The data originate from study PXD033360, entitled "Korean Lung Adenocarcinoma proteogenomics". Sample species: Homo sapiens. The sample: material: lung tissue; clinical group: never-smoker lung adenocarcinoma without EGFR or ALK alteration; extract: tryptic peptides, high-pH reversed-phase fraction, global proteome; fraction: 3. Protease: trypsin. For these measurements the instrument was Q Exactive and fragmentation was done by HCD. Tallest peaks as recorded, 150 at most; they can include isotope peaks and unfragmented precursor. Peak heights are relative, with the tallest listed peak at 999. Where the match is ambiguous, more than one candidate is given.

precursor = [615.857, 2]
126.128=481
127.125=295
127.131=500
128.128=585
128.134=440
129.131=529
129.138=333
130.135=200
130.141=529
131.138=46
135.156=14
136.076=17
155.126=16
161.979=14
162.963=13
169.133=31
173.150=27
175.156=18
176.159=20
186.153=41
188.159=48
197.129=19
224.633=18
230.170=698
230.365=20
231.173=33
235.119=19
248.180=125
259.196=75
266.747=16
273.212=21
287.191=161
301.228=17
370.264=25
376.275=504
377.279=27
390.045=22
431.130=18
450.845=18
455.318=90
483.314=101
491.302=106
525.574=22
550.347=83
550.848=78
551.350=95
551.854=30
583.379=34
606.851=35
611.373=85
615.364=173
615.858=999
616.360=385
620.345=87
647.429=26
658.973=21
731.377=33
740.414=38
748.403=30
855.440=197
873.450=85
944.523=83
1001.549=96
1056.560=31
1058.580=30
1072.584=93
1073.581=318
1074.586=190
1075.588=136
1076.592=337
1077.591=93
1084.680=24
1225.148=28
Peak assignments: 126.13 (reporter) | 127.13 (reporter) | 127.13 (reporter) | 128.13 (reporter) | 128.13 (reporter) | 129.13 (reporter) | 129.14 (reporter) | 130.14 (reporter) | 130.14 (reporter) | 131.14 (reporter) | 230.17 (whole tag) | 231.17 (whole tag 13C) | 259.20 (a1) | 287.19 (b1) | 376.28 (y1) | 377.28 (y1 13C) | 455.32 (a3) | 483.31 (b3) | 491.30 (y2) | 583.38 (a4) | 606.85 (parent-H2O²⁺) | 611.37 (b4) | 615.86 (parent²⁺) | 616.36 (parent²⁺ 13C) | 620.35 (y3) | 731.38 (y4-NH3) | 740.41 (b5) | 748.40 (y4) | 855.44 (b6) | 944.52 (y6)
Top candidate: [+229.1629]-GPVQEDK[+229.1629]
How sure: 99%
Modified residues: a TMT 6/10/11-plex tag on the N-terminus and a TMT 6/10/11-plex tag on K7; Share of listed intensity explained: 75%; Bond coverage: 5 of 6; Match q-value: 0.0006; Protein match: Raftlin (RFTN1, Q14699); Stretches of unproven order: P2-V3